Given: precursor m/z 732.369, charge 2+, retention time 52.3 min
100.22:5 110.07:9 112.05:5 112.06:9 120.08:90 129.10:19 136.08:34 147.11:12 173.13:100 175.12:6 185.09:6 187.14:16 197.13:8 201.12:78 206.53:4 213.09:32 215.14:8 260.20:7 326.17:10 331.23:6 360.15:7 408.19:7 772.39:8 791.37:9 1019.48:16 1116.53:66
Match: TVFPDLSEDEALK 0.99
Mods: none; Share of listed intensity explained: 79%; Backbone bonds with an ion: 7 of 12
Peaks accounted for: imm. F 120.08; y1-H2O 129.10; y1 147.11; a2 173.13; internal PD-CO 185.09; b2 201.12; internal PD 213.09; y2 260.20; internal PDL 326.17; y3 331.23; internal FPD 360.15; y7 791.37; y9 1019.48; y10 1116.53

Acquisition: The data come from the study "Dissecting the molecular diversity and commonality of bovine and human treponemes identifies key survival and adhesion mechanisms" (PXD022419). The sample: organism: Treponema pedis; material: cell pellet. Proteolysis was carried out with trypsin. What were the spectra measured on? Q Exactive.